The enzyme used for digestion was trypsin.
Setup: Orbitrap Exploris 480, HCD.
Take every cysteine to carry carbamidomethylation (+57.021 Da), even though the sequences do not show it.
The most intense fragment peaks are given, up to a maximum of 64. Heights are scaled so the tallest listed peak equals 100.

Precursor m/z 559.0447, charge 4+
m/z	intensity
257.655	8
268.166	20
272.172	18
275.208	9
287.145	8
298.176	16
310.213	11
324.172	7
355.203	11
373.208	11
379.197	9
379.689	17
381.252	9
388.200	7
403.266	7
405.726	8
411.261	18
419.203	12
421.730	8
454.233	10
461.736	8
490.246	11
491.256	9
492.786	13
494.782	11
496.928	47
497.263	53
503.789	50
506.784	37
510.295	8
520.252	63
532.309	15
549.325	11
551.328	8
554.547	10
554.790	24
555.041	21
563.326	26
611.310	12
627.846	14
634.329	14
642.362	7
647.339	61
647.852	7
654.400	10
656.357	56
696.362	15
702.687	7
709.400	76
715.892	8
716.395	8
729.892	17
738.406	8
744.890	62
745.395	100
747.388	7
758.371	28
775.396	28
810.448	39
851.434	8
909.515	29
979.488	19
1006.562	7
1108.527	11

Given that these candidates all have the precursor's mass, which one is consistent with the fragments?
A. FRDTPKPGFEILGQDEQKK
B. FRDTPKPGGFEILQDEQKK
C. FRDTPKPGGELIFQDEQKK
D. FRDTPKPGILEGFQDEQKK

Option D.

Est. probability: 99%
Peaks accounted for:
275.208,y2
403.266,y3
532.309,y4
647.339,y5
324.172,y5++
775.396,y6
388.200,y6++
461.736,y7++
979.488,y8
490.246,y8++
1108.527,y9
611.310,y10++
696.362,y12++
744.890,y13++
496.928,y13+++
419.203,b3
520.252,b4
745.395,b6
373.208,b6++
421.730,b7++
506.784,b9++
563.326,b10++
627.846,b11++
656.357,b12++
729.892,b13++
851.434,b15++
257.655,y4-H2O++
758.371,y6-NH3
379.197,y6-H2O++
379.689,y6-NH3++
554.547,parent-H2O++++
554.790,parent-NH3++++
268.166,internal-PGI
381.252,internal-PGIL
510.295,internal-PGILE
497.263,y13+++ isotope
555.041,parent-NH3++++ isotope